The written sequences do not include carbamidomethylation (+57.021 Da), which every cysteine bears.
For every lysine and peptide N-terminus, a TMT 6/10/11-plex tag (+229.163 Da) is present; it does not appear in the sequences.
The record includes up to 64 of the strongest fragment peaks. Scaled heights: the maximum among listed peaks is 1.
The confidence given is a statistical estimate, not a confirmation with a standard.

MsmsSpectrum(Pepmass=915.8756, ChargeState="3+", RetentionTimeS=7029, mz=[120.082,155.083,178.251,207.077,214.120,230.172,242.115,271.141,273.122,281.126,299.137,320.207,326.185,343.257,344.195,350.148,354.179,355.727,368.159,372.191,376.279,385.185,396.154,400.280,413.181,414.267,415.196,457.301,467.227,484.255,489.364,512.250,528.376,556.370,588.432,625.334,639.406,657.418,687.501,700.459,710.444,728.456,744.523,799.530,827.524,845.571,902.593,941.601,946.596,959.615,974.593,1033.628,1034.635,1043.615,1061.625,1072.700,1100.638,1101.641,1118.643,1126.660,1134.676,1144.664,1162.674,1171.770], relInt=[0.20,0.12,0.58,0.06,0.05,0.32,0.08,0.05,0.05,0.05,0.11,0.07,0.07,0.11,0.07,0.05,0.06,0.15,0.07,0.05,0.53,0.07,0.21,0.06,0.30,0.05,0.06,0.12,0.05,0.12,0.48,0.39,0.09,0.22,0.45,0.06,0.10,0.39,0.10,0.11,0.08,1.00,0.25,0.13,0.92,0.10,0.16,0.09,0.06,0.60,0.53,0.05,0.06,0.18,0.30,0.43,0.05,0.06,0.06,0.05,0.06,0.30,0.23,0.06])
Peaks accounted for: 376.279: y1 +K | 489.364: y2 +L | 588.432: y3 +V | 687.501: y4 +V | 744.523: y5 +G | 845.571: y6 +T | 902.593: y7 +G | 959.615: y8 +G | 1072.700: y9 +I | 1171.770: y10 +V | 343.257: b1 +L | 400.280: b2 +G | 457.301: b3 +G | 556.370: b4 +V | 657.418: b5 +T | 728.456: b6 +A | 827.524: b7 +V | 974.593: b8 +F | 1061.625: b9 +S | 1162.674: b10 +T | 941.601: y8-H2O | 639.406: b5-H2O | 710.444: b6-H2O | 1043.615: b9-H2O | 1144.664: b10-H2O | 528.376: a4 | 700.459: a6 | 799.530: a7 | 946.596: a8 | 1033.628: a9 | 1134.676: a10 | 155.083: PG internal | 214.120: NV internal | 242.115: PGS internal | 271.141: GNV internal | 273.122: GGTG internal | 299.137: PGSG internal | 413.181: PGSGN internal | 512.250: PGSGNV internal | 120.082: imm F | 230.172: intact tag | 1034.635: a9 isotope
Match: LGGVTAVFSTPGSGNVIGGTGVVLK
Match probability: 0.99
Other possibilities: none found
Chemical formula: C118[13C]8H211N29[15N]2O36
Calculated monoisotopic mass: 2744.5842 Da
Mass error: +7.6 ppm
Bond coverage: 20 of 24
From protein: Amidohydrolase (Dhaf_1389, B8G2C7)
Location: 110-134
Organism: Desulfitobacterium hafniense
Order not fixed by the main ion series: P11-N15

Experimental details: The sample material stems from Desulfitobacterium hafniense DCB-2. The sample: strain: DCB-2; material: cells; extract: OFF-Gel peptide fraction; fraction: 12. The digestion used trypsin. Precursors were fragmented using HCD; instrument: Orbitrap Fusion Lumos.